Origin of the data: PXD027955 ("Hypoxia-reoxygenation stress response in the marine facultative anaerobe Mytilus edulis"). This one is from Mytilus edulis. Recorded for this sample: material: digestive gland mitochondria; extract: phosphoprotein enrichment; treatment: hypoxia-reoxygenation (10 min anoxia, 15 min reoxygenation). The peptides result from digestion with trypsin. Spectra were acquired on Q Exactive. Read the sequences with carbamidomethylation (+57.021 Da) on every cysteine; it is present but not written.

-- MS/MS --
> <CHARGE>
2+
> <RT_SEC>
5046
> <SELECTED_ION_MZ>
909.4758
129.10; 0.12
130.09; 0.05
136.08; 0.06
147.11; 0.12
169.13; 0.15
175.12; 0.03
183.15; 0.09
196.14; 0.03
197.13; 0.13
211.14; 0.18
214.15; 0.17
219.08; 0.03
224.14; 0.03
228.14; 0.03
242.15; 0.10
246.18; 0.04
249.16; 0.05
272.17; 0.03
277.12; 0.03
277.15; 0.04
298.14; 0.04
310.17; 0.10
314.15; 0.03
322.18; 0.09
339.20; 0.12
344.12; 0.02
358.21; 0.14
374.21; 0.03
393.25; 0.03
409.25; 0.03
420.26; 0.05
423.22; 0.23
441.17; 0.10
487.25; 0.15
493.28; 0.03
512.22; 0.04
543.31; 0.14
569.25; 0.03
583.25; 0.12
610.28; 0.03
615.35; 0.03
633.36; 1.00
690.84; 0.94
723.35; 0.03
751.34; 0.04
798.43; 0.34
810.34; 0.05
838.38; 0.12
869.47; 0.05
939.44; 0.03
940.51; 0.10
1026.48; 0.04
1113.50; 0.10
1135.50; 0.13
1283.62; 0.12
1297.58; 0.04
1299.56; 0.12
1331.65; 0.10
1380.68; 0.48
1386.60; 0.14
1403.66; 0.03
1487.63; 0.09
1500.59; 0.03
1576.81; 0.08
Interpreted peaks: {"147.11": "y1", "246.18": "y2", "543.31": "y5", "798.43": "y8", "869.47": "y9", "940.51": "y10", "1283.62": "y13", "1380.68": "y14", "690.84": "y14 2+", "1576.81": "y16", "242.15": "b2", "339.20": "b3", "129.10": "y1-H2O", "130.09": "y1-NH3", "224.14": "b2-H2O", "322.18": "b3-NH3", "420.26": "b4-H2O", "615.35": "b6-NH3", "214.15": "a2", "169.13": "internal PV-CO", "183.15": "internal LP-CO", "197.13": "internal PV", "211.14": "internal LP", "298.14": "internal PAE", "583.25": "internal PPMDAA"}
Possible peptides:
1. QLPVPPMDAAPASPAEVK (99%)
Modifications: none; Molecular formula: C81H132N20O25S; Precursor mass error: -1.3 ppm; Intensity explained: 53%; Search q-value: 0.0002; Observed mass: 1816.937 Da